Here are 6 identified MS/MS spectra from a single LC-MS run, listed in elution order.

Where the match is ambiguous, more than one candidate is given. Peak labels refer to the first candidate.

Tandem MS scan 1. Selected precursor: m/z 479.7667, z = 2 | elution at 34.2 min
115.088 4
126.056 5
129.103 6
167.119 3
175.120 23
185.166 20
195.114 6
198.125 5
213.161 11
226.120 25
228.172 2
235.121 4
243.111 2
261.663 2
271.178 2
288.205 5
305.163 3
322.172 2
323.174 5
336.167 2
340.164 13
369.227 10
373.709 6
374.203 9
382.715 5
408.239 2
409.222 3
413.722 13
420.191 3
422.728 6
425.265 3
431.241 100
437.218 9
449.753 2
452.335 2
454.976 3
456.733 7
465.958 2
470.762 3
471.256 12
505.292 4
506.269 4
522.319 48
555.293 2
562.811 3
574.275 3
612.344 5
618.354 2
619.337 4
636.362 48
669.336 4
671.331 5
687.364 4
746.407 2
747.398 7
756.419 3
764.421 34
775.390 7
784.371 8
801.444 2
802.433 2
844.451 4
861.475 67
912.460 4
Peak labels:
- 167.119: a_2
- 175.120: y_1
- 195.114: b_2
- 198.125: internal PQ-CO
- 226.120: internal PQ
- 235.121: internal PH
- 243.111: internal QN
- 261.663: y_4²⁺
- 271.178: y_2-NH3
- 288.205: y_2
- 305.163: b_3-H2O
- 323.174: b_3
- 336.167: b_6²⁺
- 340.164: internal PQN
- 374.203: y_6-NH3²⁺
- 382.715: y_6²⁺
- 408.239: y_3-NH3
- 409.222: a_4
- 420.191: b_4-NH3
- 422.728: y_7-NH3²⁺
- 425.265: y_3
- 431.241: y_7²⁺
- 437.218: b_4
- 470.762: prec-H2O²⁺
- 471.256: prec-NH3²⁺
- 505.292: y_4-NH3
- 522.319: y_4
- 574.275: internal PQNPH
- 619.337: y_5-NH3
- 636.362: y_5
- 671.331: b_6
- 687.364: internal PQNPHL
- 747.398: y_6-NH3
- 764.421: y_6
- 844.451: y_7-NH3
- 861.475: y_7
Potential peptides:
1. PPQNPHLR (secure)
Matched intensity: 77% | Protein's organism: Homo sapiens | Measured neutral mass: 957.519 Da

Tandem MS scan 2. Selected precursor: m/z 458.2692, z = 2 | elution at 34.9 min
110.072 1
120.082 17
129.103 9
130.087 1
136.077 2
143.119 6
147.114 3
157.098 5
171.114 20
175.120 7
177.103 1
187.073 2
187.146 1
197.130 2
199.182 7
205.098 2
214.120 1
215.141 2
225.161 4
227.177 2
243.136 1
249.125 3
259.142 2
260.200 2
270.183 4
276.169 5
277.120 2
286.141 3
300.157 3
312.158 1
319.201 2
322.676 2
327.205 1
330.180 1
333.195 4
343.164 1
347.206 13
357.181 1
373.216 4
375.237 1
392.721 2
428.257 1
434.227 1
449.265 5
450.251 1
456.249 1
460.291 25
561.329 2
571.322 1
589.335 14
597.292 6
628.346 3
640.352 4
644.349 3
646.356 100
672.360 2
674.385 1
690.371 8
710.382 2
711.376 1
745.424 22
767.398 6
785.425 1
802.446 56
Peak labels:
- 129.103: internal GV-CO
- 143.119: a_2
- 157.098: internal GV
- 171.114: b_2
- 175.120: y_1
- 187.073: internal GE
- 214.120: internal GVG
- 215.141: internal EL-CO
- 243.136: internal EL
- 259.142: y_2-NH3
- 270.183: b_3
- 276.169: y_2
- 286.141: internal VGE
- 300.157: internal GEL
- 327.205: b_4
- 330.180: y_3-NH3
- 343.164: internal GVGE
- 347.206: y_3
- 373.216: y_7²⁺
- 392.721: y_8-H2O²⁺
- 449.265: prec-H2O²⁺
- 456.249: b_5
- 460.291: y_4
- 571.322: y_5-H2O
- 589.335: y_5
- 628.346: y_6-H2O
- 646.356: y_6
- 745.424: y_7
- 785.425: y_8-NH3
- 802.446: y_8
Potential peptides:
1. LGVGELATR (secure)
Matched intensity: 76% | Protein's organism: Homo sapiens | Measured neutral mass: 914.524 Da

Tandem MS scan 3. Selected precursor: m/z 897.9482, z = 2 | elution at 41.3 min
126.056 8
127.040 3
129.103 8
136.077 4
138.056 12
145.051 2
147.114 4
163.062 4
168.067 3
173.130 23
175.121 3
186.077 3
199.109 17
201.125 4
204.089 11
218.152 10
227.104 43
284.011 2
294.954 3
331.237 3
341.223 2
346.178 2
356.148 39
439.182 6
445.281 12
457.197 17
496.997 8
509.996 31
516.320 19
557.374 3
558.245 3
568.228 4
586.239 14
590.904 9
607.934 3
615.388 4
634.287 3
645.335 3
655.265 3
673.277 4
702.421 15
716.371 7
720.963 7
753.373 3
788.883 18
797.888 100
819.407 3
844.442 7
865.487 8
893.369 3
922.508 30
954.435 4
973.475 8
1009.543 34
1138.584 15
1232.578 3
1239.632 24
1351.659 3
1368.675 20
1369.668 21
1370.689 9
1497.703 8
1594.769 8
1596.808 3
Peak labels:
- 129.103: y_1-H2O
- 136.077: imm Y
- 147.114: y_1
- 173.130: a_2
- 199.109: internal PE-CO
- 201.125: b_2
- 218.152: y_2
- 227.104: internal PE
- 331.237: y_3
- 356.148: internal PEE
- 445.281: y_4
- 457.197: internal PEET
- 516.320: y_5
- 586.239: internal PEETE
- 615.388: y_6
- 673.277: internal PEETES
- 702.421: y_7
- 788.883: y_15-H2O²⁺
- 797.888: y_15²⁺
- 865.487: y_8
- 922.508: y_9
- 1009.543: y_10
- 1138.584: y_11
- 1239.632: y_12
- 1351.659: y_13-NH3
- 1368.675: y_13
- 1369.668: y_13 M+1
- 1594.769: y_15
Potential peptides:
1. SIPEETESGYSVANLAK (secure)
Matched intensity: 72% | Protein's organism: Homo sapiens | Measured neutral mass: 1793.882 Da

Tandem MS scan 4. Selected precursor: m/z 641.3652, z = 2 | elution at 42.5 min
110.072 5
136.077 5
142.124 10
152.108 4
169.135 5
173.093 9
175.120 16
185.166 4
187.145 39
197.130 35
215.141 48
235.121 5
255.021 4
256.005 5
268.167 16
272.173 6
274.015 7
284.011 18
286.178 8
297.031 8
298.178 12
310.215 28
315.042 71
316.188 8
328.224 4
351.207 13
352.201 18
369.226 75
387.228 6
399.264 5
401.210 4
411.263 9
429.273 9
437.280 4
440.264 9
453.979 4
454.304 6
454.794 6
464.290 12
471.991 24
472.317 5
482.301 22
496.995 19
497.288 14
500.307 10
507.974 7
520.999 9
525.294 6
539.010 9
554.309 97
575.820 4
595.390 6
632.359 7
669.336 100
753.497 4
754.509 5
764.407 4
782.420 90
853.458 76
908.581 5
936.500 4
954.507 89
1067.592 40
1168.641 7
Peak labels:
- 173.093: internal TA
- 175.120: y_1
- 187.145: a_2
- 197.130: b_2-H2O
- 215.141: b_2
- 268.167: internal LTA-H2O
- 272.173: y_2
- 286.178: internal LTA
- 298.178: internal TLT-H2O
- 310.215: b_3-H2O
- 316.188: internal TLT
- 328.224: b_3
- 352.201: y_3-NH3
- 369.226: y_3
- 387.228: internal TLTA
- 399.264: internal LTAL
- 411.263: b_4-H2O
- 429.273: b_4
- 440.264: y_4
- 472.317: a_5
- 482.301: b_5-H2O
- 497.288: y_5
- 500.307: b_5
- 525.294: y_11-H2O²⁺
- 554.309: y_6
- 575.820: y_12-H2O²⁺
- 595.390: b_6-H2O
- 632.359: prec-H2O²⁺
- 669.336: y_7
- 764.407: y_8-H2O
- 782.420: y_8
- 853.458: y_9
- 936.500: y_10-H2O
- 954.507: y_10
- 1067.592: y_11
- 1168.641: y_12
Potential peptides:
1. LTLTALDGGAPPR (secure)
Matched intensity: 77% | Protein's organism: Homo sapiens | Measured neutral mass: 1280.716 Da

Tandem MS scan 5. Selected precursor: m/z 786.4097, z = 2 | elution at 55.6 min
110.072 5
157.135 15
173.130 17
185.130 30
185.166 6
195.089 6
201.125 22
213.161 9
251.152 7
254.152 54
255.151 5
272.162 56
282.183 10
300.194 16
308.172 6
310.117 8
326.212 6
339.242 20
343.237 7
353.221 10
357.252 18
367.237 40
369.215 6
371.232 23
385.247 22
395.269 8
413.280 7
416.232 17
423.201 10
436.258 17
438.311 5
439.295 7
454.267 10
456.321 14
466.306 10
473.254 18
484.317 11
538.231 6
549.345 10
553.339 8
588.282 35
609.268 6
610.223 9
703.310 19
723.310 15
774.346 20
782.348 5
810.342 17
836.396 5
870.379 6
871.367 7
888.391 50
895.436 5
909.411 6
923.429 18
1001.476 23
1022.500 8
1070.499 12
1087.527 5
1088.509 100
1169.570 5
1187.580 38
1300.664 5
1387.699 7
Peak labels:
- 110.072: imm H
- 157.135: a_2
- 173.130: internal SL-CO
- 185.130: b_2
- 185.166: internal LV-CO
- 195.089: internal GH
- 201.125: internal SL
- 213.161: internal LV
- 251.152: internal HL
- 254.152: b_3-H2O
- 272.162: b_3
- 282.183: internal SLV-H2O
- 300.194: internal SLV
- 308.172: internal GHL
- 310.117: internal N[Deamidated]GH
- 357.252: a_4
- 367.237: b_4-H2O
- 371.232: internal ASLV
- 385.247: b_4
- 413.280: internal LVSI
- 416.232: y_3
- 423.201: internal N[Deamidated]GHL
- 456.321: a_5
- 466.306: b_5-H2O
- 473.254: y_4
- 484.317: b_5
- 553.339: b_6-H2O
- 588.282: y_5
- 703.310: y_6
- 774.346: y_7
- 870.379: y_8-H2O
- 871.367: y_8-NH3
- 888.391: y_8
- 1001.476: y_9
- 1070.499: y_10-H2O
- 1088.509: y_10
- 1169.570: y_11-H2O
- 1187.580: y_11
- 1300.664: y_12
- 1387.699: y_13
Potential peptides:
1. LASLVSINADN[Deamidated]GHLF (secure)
Matched intensity: 79% | Measured neutral mass: 1570.805 Da

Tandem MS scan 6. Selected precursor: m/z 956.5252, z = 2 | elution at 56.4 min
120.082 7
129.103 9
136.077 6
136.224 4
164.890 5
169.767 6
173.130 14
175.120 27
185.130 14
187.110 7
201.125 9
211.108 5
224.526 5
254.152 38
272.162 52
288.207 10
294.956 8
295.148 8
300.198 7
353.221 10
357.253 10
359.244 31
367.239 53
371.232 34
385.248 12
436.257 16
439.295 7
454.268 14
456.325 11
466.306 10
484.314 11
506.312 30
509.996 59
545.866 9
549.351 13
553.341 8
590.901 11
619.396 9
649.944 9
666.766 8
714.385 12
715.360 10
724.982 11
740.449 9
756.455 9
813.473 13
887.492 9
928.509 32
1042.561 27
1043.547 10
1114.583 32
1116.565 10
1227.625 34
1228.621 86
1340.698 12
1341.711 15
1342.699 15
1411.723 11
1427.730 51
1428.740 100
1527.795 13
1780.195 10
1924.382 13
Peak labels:
- 120.082: imm F
- 173.130: internal SL-CO
- 175.120: y_1
- 185.130: b_2
- 187.110: internal VS
- 201.125: internal SL
- 254.152: b_3-H2O
- 272.162: b_3
- 288.207: y_2
- 357.253: a_4
- 359.244: y_3
- 367.239: b_4-H2O
- 371.232: internal ASLV
- 385.248: b_4
- 456.325: a_5
- 466.306: b_5-H2O
- 484.314: b_5
- 506.312: y_4
- 553.341: b_6-H2O
- 619.396: y_5
- 756.455: y_6
- 813.473: y_7
- 928.509: y_8
- 1043.547: y_9
- 1114.583: y_10
- 1228.621: y_11
- 1341.711: y_12
- 1411.723: y_13-NH3
- 1428.740: y_13
- 1527.795: y_14
Potential peptides:
1. LASLVSINADN[Deamidated]GHLFALR (secure)
Matched intensity: 62% | Measured neutral mass: 1911.036 Da

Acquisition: Sample: Homo sapiens. These are HCD spectra.